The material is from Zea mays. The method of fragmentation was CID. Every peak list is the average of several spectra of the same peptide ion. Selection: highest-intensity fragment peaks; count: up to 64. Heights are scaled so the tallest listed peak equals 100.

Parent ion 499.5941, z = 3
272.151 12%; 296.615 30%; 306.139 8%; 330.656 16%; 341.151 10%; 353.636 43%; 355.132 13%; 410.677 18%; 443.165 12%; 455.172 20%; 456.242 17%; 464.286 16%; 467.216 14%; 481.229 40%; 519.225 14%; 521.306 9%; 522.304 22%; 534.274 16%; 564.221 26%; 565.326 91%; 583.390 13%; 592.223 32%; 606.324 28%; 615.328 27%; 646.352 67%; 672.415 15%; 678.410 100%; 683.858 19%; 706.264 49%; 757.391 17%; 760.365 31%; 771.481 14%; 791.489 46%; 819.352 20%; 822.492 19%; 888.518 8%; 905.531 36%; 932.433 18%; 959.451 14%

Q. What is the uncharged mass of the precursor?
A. From (m/z − 1.00728) × 3 we get 1495.760 Da.

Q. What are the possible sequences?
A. {"MHAN[Deamidated]HNLITGFLK": 0.95}

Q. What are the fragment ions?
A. {"b5++": 296.615, "TGF internal": 306.139, "b6++": 353.636, "b4": 455.172, "y4": 464.286, "a5": 564.221, "y5": 565.326, "b5": 592.223, "y11-NH3++": 606.324, "y6": 678.410, "b6": 706.264, "y7": 791.489, "b7": 819.352, "y8-NH3": 888.518, "y8": 905.531, "b8": 932.433}

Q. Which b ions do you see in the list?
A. b4, b5, b6, b7 and b8.

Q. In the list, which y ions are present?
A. y4, y5, y6, y7 and y8.

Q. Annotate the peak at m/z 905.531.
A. m/z: 905.531 | Ion: y8 | Description: the last 8 residues (NLITGFLK), charge 1+

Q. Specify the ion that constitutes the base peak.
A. m/z 678.410: y6, the last 6 residues (ITGFLK), charge 1+.